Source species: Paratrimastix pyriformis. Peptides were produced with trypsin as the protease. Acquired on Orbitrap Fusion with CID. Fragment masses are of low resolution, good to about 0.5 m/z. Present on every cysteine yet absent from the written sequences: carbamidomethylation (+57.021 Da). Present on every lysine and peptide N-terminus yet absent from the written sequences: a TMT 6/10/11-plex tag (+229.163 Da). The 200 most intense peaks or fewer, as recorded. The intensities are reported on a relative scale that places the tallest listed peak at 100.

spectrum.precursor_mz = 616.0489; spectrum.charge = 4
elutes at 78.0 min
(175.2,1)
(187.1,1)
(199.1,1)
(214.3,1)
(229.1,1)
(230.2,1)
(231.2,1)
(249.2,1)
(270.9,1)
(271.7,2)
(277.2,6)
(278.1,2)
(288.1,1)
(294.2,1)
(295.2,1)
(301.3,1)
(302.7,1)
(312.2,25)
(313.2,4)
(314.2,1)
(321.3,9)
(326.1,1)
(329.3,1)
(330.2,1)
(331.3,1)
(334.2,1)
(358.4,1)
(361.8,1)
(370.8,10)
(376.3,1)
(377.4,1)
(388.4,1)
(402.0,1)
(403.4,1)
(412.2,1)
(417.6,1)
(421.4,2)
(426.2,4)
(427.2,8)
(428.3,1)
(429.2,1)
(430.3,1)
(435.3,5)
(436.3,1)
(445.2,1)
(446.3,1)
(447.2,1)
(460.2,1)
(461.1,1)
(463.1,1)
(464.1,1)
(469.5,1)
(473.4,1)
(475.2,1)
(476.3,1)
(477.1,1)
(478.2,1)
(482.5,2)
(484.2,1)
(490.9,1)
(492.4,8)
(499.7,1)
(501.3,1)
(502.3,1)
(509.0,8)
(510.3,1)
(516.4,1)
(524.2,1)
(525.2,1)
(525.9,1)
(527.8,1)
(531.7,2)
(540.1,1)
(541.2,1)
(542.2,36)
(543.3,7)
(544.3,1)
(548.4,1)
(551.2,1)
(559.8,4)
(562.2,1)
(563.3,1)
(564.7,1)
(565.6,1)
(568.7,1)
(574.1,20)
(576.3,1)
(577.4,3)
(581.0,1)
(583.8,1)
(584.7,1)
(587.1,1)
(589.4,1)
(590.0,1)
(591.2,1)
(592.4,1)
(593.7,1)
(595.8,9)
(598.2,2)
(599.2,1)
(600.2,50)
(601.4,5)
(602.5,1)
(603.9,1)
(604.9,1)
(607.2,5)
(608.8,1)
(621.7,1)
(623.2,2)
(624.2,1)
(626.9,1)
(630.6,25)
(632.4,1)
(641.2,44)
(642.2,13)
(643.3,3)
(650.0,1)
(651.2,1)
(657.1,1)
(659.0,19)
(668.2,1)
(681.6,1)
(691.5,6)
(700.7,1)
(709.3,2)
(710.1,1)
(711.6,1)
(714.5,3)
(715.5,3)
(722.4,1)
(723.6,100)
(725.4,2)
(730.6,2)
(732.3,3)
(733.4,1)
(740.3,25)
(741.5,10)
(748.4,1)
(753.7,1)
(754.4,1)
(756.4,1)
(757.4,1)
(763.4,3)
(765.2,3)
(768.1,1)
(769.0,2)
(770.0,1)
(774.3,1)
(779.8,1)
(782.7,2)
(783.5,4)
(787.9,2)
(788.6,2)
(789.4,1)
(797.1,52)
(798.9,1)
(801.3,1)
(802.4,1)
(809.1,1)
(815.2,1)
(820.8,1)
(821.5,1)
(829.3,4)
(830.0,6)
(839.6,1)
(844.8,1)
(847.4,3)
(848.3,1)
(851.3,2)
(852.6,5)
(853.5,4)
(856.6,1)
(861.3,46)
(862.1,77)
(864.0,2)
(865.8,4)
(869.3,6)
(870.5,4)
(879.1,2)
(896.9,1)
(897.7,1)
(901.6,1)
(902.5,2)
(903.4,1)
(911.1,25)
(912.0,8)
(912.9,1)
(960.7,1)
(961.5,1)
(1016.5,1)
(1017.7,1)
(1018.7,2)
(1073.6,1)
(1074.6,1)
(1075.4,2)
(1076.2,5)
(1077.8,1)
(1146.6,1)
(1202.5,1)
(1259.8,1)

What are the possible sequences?
VM[Oxidation]QQHNYIGEFEVVDDHR [99%]

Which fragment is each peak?
- y2, 312.2
- y3, 427.2
- y4, 542.2
- y4++, 271.7
- y5, 641.2
- y5++, 321.3
- y6++, 370.8
- y14++, 865.8
- b4, 732.3
- b6++, 492.4
- b7++, 574.1
- b8++, 630.6
- b9++, 659.0
- b10++, 723.6
- b12++, 861.3
- b13++, 911.1
- y6 or y12++, 740.3
- y13++ or b11++, 797.1
- y3 M+1, 428.3
- y4 M+1, 543.3
- y5 M+1, 642.2
- b4 M+1, 733.4

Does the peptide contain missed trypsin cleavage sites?
Zero.

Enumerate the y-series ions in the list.
y2, y3, y4, y5, y6 and y14.

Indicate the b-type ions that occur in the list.
b4, b6, b7, b8, b9, b10, b12 and b13.